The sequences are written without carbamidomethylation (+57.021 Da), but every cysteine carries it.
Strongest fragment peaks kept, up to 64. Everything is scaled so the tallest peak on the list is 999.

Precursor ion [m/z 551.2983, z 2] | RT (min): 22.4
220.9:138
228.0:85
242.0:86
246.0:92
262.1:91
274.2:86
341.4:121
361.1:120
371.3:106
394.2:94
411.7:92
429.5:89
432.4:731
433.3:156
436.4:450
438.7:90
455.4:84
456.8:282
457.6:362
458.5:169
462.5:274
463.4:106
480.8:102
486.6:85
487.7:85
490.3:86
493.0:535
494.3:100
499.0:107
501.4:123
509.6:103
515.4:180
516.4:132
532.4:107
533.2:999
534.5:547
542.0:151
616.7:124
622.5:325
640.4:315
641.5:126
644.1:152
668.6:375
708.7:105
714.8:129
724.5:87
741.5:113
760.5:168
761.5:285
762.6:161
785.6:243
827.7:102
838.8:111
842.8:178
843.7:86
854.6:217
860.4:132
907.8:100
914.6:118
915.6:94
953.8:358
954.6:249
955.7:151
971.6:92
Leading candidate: DGSGPLLTVSR
Certainty: highly likely
Chemical formula: C46H80N14O17; Calculated mass: 1100.5826 Da; Precursor mass error: -0.5 ppm; Explained intensity: 15%; Bonds covered: 5 of 10; Protein match: Large membrane protein (SLIV_26905, A0ABN4DYX0); Residues: 156-166; Organism: Streptomyces lividans; Measured neutral mass: 1100.582 Da; Order not fixed by the main ion series: D1-S3, P5-L7, S10-R11
Peak labels:
  262.1 y(2)
  462.5 y(4)
  463.4 y(4)+i
  622.5 b(7)-H2O
  640.4 b(7)
  641.5 b(7)+i
  741.5 b(8)
  785.6 y(7)
  842.8 y(8)
  843.7 y(8)+i

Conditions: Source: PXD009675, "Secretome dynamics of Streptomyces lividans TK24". Species sampled: Streptomyces lividans TK24. Recorded for this sample: strain: TK24; material: culture supernatant (secretome); medium: minimal medium; time: late-log exponential phase; method: in-solution digestion. The enzyme used for digestion was trypsin. Dissociation method: CID. MS2 resolution: low (0.5 m/z tolerance).